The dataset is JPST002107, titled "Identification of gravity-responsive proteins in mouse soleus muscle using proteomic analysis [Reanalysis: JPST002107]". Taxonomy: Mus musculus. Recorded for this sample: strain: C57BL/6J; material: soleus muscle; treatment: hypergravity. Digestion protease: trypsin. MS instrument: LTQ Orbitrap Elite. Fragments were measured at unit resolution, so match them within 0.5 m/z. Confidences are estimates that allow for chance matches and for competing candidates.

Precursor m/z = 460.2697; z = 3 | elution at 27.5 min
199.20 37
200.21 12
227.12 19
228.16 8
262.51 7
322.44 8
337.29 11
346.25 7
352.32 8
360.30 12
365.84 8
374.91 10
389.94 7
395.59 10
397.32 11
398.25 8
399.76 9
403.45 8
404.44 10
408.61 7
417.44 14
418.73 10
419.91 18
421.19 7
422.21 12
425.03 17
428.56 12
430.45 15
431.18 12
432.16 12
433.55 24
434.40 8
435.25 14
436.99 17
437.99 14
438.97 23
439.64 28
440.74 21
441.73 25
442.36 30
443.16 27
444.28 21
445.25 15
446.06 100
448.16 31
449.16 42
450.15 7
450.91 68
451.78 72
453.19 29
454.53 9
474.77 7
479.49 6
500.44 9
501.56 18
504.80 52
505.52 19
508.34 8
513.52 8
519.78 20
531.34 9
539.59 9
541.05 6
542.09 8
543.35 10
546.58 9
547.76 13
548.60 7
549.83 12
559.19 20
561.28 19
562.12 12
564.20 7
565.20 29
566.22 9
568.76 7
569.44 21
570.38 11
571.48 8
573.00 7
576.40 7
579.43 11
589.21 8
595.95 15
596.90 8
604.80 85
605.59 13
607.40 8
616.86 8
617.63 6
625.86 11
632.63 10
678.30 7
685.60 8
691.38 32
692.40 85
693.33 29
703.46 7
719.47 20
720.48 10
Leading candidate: KLKSFN[+0.9840]LSALEK
Reliability: 85%
Other possibilities: anything else, 15%
PTMs: deamidation on N6; Monoisotopic mass: 1377.7868 Da; Intensity explained: 5%; Backbone bonds with an ion: 4 of 11; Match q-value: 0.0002; Species: Mus musculus; Residues the ladder does not order: S4-N6, L7-K12
Peak labels:
360.30,b6²⁺
505.52,y9²⁺
569.44,y10²⁺
625.86,y11²⁺
719.47,b6
720.48,b6+i